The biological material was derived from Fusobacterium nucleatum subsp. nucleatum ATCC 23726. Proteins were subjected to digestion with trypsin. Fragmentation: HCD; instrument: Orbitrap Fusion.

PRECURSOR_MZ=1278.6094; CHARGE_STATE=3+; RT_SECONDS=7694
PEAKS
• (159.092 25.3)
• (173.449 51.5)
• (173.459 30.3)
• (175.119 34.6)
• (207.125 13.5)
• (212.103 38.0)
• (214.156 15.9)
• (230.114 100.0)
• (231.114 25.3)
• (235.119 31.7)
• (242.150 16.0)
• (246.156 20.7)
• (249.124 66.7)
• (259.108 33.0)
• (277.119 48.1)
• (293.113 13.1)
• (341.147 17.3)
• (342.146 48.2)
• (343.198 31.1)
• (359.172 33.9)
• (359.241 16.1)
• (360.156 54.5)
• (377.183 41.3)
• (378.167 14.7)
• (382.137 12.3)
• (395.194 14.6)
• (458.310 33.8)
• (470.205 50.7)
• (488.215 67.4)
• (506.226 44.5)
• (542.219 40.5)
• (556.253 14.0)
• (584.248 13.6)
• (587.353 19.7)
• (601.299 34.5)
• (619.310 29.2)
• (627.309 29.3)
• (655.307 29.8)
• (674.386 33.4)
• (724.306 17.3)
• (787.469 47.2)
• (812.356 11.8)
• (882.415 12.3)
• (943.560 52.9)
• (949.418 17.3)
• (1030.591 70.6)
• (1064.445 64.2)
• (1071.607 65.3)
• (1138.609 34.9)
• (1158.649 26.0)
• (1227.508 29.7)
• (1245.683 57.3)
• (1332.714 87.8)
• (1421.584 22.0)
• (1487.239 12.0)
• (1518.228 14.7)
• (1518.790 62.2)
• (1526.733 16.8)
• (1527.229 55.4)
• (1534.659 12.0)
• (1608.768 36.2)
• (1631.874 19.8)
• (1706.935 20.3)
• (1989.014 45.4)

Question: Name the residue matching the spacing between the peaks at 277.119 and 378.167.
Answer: Difference 101.048, in line with threonine (T) (residue mass 101.048).

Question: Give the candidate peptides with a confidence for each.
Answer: EFTQIYPNEGWVEHDPMEIWSSQSGVLSEVIAR (prob. 99%)

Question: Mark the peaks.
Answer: 159.092 [imm(W)] | 175.119 [y1] | 212.103 [internal-PN] | 214.156 [internal-QI-CO] | 230.114 [internal-TQ] | 242.150 [internal-QI] | 246.156 [y2] | 249.124 [a2] | 259.108 [b2-H2O] | 277.119 [b2] | 341.147 [internal-PNE] | 343.198 [internal-TQI] | 359.172 [internal-FTQ-H2O] | 359.241 [y3] | 360.156 [b3-H2O] | 377.183 [internal-FTQ] | 378.167 [b3] | 382.137 [internal-EHD] | 458.310 [y4] | 488.215 [b4-H2O] | 506.226 [b4] | 584.248 [internal-PNEGW] | 587.353 [y5] | 601.299 [b5-H2O] | 619.310 [b5] | 674.386 [y6] | 787.469 [y7] | 943.560 [y9] | 1030.591 [y10] | 1158.649 [y11] | 1245.683 [y12] | 1332.714 [y13] | 1518.228 [y27-NH3(2+)] | 1518.790 [y14] | 1526.733 [y27(2+)] | 1527.229 [y27(2+) M+1] | 1631.874 [y15] | 1989.014 [y18]

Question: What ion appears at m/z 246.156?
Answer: At m/z 246.156 the ion is y2, which denotes the last 2 residues (AR), charge 1+.